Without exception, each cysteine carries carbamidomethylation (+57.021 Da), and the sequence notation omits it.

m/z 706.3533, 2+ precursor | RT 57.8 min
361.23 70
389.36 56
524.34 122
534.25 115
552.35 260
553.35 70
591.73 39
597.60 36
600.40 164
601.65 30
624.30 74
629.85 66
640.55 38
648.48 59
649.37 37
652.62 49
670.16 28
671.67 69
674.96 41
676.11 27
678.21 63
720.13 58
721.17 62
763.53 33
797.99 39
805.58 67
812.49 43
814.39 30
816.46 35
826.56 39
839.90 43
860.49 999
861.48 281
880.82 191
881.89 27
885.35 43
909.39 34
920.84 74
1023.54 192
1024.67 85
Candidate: PSGFYPYPVQTR
Confidence in the match: probable, 90%
PTMs: none
Calculated mass: 1410.6932 Da
Precursor mass error: -0.8 ppm
Bonds covered: 5 of 11
Protein: Complement factor B (CFB, P00751)
Position in protein: 63-74
Residues whose order the peaks leave open: P1-F4, V9-R12
Annotated peaks:
a(4)	361.23
b(4)	389.36
a(5)	524.34
b(5)-H2O	534.25
b(5)	552.35
b(5) 13C	553.35
y(5)	600.40
y(6)	763.53
b(7)	812.49
y(7)	860.49
y(7) 13C	861.48
b(8)	909.39
y(8)	1023.54
y(8) 13C	1024.67

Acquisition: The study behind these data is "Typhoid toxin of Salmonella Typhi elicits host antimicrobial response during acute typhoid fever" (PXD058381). The sample derives from Homo sapiens. Plasma immunodepleted of 14 abundant proteins (MARS-14), acetone precipitated, S-Trap trypsin digestion; nanoLC (125 min gradient, C18) on Orbitrap Elite, label-free quantification with MaxQuant. The sample: material: blood plasma, immunodepleted of 14 abundant proteins. Proteolysis was carried out with trypsin. Mass spectrometer: LTQ Orbitrap Elite. Fragmentation method: CID. The fragment scans are low resolution (about ±0.5 m/z).